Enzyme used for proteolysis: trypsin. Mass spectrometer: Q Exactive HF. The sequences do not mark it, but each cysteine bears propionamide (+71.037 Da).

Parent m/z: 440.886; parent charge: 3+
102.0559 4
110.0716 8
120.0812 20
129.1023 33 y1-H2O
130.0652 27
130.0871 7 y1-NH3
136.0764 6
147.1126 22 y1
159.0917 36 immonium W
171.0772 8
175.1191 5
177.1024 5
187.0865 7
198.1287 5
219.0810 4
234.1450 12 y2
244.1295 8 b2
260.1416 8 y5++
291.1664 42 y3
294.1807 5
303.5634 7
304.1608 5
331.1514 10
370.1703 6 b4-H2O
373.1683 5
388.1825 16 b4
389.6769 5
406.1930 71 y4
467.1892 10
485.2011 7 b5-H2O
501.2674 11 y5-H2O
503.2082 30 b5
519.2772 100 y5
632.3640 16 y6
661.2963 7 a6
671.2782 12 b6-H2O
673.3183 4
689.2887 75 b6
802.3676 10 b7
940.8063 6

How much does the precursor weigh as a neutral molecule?
By the relation M = (m/z − 1.00728) × 3, M is 1319.636 Da.

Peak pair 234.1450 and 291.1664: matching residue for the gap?
The distance between the peaks is 57.0214, which fits the residue mass of glycine (G), 57.0215.

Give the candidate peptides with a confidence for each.
1. KDGSDWILN(deam)GSK (firm)

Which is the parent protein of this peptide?
Long-chain specific acyl-CoA dehydrogenase, mitochondrial (ACADL, A0AAA9U0U6), residues 193 to 204.

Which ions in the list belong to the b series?
b2, b4, b5, b6 and b7.